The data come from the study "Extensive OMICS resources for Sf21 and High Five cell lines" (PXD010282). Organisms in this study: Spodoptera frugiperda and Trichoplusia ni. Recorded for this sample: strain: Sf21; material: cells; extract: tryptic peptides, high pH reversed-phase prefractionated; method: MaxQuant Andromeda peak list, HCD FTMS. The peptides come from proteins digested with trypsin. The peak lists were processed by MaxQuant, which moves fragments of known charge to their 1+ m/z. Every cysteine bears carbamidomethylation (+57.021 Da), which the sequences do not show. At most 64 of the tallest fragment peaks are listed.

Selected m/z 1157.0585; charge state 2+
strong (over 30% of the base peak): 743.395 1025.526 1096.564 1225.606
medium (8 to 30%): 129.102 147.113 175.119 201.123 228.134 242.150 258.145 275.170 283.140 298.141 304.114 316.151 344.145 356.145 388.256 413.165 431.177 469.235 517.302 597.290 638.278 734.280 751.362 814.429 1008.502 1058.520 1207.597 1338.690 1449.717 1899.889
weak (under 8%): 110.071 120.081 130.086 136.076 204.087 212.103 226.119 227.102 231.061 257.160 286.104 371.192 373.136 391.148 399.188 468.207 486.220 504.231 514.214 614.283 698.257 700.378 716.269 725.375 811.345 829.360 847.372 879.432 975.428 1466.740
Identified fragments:
1025.53,y9
743.40,y6
1096.56,y10
1225.61,y11
814.43,y7
1338.69,y12
344.15,b3
356.15,internal-PEE
413.17,b4-H2O
431.18,b4
201.12,internal-IS
1449.72,y13-NH3
517.30,y4
597.29,internal-PEELQ
388.26,y3
283.14,internal-APN
147.11,y1
242.15,internal-LQ
129.10,y1-H2O
638.28,internal-PNAPEE
734.28,b7
298.14,internal-EAP
1207.60,y11-H2O
258.15,y2-NH3
1008.50,y9-NH3
275.17,y2
316.15,a3
304.11,internal-STD
227.10,internal-PE
716.27,b7-H2O
847.37,b8
829.36,b8-H2O
212.10,internal-PN
286.10,internal-STD-H2O
257.16,y2-H2O
231.06,b2
514.21,b5-H2O
975.43,b9
371.19,internal-QIE
130.09,y1-NH3
391.15,internal-STDS
1466.74,y13
Best match: DDISTDSLQIEAPNAPEELQK - high, 99%
PTMs: none | Intensity explained: 77% | Bond coverage: 15 of 20 | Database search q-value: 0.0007 | Source protein: Daxx-like protein (LOC118262969, A0A9R0CVK3) | Position in protein: 1072-1092 | Organism: Spodoptera frugiperda